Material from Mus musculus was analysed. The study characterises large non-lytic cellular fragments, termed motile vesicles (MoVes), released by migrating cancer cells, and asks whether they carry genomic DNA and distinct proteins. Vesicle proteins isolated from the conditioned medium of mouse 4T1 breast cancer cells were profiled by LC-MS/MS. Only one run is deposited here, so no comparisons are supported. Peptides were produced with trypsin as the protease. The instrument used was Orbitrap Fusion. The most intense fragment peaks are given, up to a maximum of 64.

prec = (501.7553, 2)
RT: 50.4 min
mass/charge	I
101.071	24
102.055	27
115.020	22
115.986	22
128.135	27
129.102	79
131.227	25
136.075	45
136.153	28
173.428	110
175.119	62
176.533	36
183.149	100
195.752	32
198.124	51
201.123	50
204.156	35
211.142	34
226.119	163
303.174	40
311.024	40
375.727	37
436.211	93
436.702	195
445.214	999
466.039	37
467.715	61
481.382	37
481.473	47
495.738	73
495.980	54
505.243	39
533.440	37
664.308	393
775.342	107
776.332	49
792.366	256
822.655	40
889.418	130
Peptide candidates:
1. IPQSC(+58.01)IQR	probable
Bond coverage: 5 of 7; Observed mass: 1001.496 Da; Residues whose order the peaks leave open: S4-I6
Fragment matches: 175.12 y_1 | 303.17 y_2 | 664.31 y_5 | 792.37 y_6 | 889.42 y_7 | 445.21 y_7++ | 211.14 b_2 | 775.34 y_6-NH3 | 436.21 y_7-H2O++ | 436.70 y_7-NH3++ | 183.15 a_2 | 198.12 int. PQ-CO | 226.12 int. PQ | 101.07 Imm-Q